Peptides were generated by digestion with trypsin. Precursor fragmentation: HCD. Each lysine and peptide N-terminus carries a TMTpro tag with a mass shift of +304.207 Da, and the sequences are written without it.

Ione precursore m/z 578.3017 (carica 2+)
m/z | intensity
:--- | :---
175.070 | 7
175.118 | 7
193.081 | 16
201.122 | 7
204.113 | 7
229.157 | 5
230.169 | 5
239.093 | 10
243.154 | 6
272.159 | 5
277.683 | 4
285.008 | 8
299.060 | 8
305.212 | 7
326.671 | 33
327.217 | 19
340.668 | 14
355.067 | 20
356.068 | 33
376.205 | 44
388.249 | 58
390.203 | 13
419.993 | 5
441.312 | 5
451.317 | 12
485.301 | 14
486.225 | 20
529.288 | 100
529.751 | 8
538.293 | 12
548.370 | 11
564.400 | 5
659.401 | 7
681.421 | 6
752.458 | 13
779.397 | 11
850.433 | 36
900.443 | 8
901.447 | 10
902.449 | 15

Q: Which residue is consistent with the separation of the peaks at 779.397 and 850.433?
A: Gap of 71.036 observed, consistent with residue mass 71.037 for alanine (A).

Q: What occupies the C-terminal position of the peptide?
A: Serine, written S.

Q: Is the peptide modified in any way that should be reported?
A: Yes, phosphorylation on T1.

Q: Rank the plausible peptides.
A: T[+79.9663]PPVALSS, 99%

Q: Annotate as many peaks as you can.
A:
175.070 → y2-H2O
193.081 → y2
305.212 → cleaved tag
485.301 → b2-H3PO4
486.225 → b1
681.421 → b4-H3PO4
752.458 → b5-H3PO4
779.397 → b4
850.433 → b5

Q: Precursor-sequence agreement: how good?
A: -1.8 ppm, based on a calculated m/z of 578.3027.